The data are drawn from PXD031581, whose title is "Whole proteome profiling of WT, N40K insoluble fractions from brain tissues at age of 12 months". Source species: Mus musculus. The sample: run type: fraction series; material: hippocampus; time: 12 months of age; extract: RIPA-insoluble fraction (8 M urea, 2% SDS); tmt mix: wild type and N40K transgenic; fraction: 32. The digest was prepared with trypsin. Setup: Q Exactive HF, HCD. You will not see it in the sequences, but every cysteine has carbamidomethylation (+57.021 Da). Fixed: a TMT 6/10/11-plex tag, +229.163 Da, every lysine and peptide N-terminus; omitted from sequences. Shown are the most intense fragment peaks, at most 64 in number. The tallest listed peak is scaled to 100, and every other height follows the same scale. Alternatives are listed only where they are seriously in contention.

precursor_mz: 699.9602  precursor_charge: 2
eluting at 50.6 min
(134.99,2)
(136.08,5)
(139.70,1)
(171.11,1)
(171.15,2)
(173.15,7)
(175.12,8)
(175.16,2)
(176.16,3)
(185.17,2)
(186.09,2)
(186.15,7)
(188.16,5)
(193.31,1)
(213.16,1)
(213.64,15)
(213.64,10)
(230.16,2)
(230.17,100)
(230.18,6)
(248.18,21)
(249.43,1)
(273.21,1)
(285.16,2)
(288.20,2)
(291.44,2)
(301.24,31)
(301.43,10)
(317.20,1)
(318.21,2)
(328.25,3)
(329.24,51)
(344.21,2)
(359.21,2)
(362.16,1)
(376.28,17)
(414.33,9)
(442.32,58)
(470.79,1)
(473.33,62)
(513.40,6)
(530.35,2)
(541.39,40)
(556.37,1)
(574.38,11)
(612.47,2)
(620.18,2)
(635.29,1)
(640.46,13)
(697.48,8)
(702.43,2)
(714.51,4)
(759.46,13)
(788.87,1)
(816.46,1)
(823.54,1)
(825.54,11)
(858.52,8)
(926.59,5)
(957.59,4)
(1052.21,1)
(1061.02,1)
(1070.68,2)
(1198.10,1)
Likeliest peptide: VLVVGQTPK, 0.99
Formula: C59[13C]8H117N13[15N]2O16
Bond coverage: 8 of 8
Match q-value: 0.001
Protein match: Carboxypeptidase M (Cpm, Q80V42)
Observed mass: 1397.906 Da
Residues the ladder does not order: none
Ions assigned: 185.17 is int(LV-CO), 186.09 is int(GQ), 213.16 is int(LV), 230.17 is tag ion, 285.16 is int(VGQ), 301.24 is a1, 329.24 is b1, 376.28 is y1, 414.33 is a2, 442.32 is b2, 473.33 is y2, 513.40 is a3, 541.39 is b3, 556.37 is y3-H2O, 574.38 is y3, 612.47 is a4, 640.46 is b4, 697.48 is b5, 702.43 is y4, 759.46 is y5, 825.54 is b6, 858.52 is y6, 926.59 is b7, 957.59 is y7, 1070.68 is y8